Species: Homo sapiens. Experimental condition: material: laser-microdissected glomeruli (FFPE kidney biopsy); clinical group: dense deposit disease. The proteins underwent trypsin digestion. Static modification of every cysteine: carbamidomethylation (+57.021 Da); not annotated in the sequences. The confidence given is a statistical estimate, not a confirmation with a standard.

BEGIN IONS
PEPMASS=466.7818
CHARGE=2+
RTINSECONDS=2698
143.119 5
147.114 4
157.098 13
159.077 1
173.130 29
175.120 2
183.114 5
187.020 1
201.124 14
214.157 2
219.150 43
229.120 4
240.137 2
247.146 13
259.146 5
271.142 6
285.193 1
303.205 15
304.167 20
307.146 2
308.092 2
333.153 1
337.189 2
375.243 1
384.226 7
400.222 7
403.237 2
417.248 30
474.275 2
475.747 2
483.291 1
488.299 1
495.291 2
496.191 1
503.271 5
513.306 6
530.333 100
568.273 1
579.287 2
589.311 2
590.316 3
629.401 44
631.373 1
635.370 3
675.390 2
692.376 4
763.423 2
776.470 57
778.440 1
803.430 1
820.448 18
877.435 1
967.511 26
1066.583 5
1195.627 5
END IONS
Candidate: VGVFIIER
Probability: 0.85
Also possible: VGFVIIER, probability 0.15
The order of two neighbouring residues is in doubt.
Molecular formula: C44H73N11O11 | Theoretical neutral mass: 931.5491 Da | Intensity explained: 63% | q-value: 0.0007 | Protein: Cadherin-1 (CDH1, P12830) | Residues: 202-209 | Protein's organism: Homo sapiens | Residues whose order the peaks leave open: V1-G2, V3-F4
Explained peaks (first sequence): 530.333 (y4) | 776.470 (y6) | 629.401 (b6) | 219.150 (internal-VF-CO) | 417.248 (y3) | 304.167 (y2) | 247.146 (internal-VF) | 157.098 (b2) | 400.222 (y3-NH3) | 513.306 (y4-NH3) | 175.120 (y1) | 403.237 (b4) | 375.243 (a4)